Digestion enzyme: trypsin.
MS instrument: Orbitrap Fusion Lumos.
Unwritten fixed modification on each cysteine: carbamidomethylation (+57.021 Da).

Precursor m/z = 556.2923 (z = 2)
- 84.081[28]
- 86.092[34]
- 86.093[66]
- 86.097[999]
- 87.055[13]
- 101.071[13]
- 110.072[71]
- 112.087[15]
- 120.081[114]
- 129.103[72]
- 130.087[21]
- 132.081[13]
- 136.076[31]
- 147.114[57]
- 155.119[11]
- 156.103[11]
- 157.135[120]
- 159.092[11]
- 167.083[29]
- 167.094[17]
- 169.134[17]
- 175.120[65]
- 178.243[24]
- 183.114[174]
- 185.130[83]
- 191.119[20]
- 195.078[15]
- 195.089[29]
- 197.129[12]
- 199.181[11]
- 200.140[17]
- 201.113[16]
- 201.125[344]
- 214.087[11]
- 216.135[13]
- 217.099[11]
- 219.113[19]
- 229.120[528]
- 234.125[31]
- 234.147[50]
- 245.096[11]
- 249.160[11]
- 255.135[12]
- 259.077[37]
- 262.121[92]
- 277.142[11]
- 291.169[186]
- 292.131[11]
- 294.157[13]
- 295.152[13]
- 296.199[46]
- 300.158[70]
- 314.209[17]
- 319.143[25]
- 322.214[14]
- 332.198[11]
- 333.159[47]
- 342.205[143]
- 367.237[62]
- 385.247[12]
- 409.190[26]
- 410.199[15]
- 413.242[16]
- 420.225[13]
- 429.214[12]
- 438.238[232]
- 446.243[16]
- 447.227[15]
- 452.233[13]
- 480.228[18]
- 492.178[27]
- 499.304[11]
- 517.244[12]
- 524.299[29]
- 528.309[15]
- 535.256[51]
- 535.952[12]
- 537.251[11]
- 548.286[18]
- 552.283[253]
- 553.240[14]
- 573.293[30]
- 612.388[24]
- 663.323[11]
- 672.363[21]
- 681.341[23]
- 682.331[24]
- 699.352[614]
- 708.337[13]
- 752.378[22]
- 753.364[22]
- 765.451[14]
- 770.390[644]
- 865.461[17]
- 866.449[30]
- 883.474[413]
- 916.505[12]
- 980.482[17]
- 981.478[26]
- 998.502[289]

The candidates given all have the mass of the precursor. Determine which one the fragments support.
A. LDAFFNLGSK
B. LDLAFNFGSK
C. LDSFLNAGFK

Best fit: B
For the b and y ions, the match counts are 9 for A, 12 for B and 4 for C.

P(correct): 99%
Identified fragments:
84.081 → immonium K-NH3
86.097 → immonium L/I
87.055 → immonium N
120.081 → immonium F
129.103 → y1-H2O+
130.087 → y1-NH3+
147.114 → y1+
157.135 → internal LA-CO
185.130 → internal LA
191.119 → internal AF-CO
201.125 → a2+
216.135 → y2-H2O+
219.113 → internal AF
229.120 → b2+
234.125 → internal FN-CO
234.147 → y2+
262.121 → internal FN
291.169 → y3+
292.131 → internal FGS
300.158 → internal DLA
314.209 → a3+
319.143 → internal NFG
332.198 → internal LAF
333.159 → internal AFN
342.205 → b3+
385.247 → a4+
409.190 → internal FNF
413.242 → b4+
420.225 → y4-H2O+
438.238 → y4+
446.243 → internal LAFN
447.227 → internal DLAF
480.228 → internal AFNF
535.256 → y5-NH3+
552.283 → y5+
681.341 → y6-H2O+
682.331 → y6-NH3+
699.352 → y6+
752.378 → y7-H2O+
753.364 → y7-NH3+
770.390 → y7+
865.461 → y8-H2O+
866.449 → y8-NH3+
883.474 → y8+
981.478 → y9-NH3+
998.502 → y9+